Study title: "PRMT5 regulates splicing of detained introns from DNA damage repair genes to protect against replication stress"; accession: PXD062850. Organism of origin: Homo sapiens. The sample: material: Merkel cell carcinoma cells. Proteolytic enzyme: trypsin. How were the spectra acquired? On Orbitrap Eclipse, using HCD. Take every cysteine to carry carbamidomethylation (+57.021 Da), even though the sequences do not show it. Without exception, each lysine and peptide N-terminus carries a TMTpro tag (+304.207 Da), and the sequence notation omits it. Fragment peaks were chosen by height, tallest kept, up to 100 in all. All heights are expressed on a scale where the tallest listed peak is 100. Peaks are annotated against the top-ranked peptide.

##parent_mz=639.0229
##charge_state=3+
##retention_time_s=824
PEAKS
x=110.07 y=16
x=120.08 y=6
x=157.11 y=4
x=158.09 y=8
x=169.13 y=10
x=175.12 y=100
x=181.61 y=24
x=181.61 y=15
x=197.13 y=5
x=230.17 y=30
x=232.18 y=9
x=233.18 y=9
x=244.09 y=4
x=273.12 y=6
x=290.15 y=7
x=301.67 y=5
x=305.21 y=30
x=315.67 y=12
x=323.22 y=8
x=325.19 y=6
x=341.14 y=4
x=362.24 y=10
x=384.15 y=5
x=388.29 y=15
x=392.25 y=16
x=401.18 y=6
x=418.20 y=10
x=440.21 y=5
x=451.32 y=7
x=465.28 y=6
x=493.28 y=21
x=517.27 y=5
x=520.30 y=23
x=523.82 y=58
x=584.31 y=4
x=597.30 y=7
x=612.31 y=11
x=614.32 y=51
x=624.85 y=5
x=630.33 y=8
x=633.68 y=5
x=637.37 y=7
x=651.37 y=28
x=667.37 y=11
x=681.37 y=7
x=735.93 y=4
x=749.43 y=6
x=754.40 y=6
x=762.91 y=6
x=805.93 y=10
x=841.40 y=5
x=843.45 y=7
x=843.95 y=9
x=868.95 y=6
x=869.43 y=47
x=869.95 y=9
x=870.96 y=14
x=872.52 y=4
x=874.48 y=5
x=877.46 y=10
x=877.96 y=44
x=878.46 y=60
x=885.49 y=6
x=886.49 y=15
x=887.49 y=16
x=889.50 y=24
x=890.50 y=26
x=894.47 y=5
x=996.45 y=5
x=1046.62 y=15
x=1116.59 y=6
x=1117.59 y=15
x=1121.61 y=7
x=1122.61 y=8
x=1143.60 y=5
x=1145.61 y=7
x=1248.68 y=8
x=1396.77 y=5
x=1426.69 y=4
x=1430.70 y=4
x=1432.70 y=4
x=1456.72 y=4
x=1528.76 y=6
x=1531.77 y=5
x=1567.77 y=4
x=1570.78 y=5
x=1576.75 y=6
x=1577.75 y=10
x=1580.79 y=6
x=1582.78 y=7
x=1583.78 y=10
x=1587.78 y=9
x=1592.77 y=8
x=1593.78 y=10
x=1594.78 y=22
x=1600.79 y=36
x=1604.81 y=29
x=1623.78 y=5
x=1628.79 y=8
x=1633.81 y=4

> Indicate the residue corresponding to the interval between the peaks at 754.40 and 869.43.
The gap amounts to 115.03; the matching residue is aspartate (D) at residue mass 115.03.

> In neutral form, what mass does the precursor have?
1914.047 Da, obtained as 3 × (m/z − 1.00728).

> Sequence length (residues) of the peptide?
It contains 11 residues.

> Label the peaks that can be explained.
175.12 [y(1)]; 290.15 [y(2)]; 418.20 [y(3)]; 517.27 [y(4)]; 614.32 [y(5)]; 1046.62 [y(6)]; 523.82 [y(6)++]; 1248.68 [y(8)]; 624.85 [y(8)++]; 392.25 [b(1)]; 520.30 [b(2)]; 667.37 [b(3)]; 754.40 [b(4)]; 869.43 [b(5)]; 651.37 [b(6)++]; 749.43 [b(8)++]; 157.11 [y(1)-H2O]; 158.09 [y(1)-NH3]; 273.12 [y(2)-NH3]; 401.18 [y(3)-NH3]; 597.30 [y(5)-NH3]; 325.19 [int(PVQ)]; 440.21 [int(PVQD)]; 120.08 [imm. F]; 305.21 [cleaved tag]

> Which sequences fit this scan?
SQFSDKPVQDR, probability 0.99

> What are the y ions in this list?
y1, y2, y3, y4, y5, y6 and y8.

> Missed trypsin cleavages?
Zero missed sites.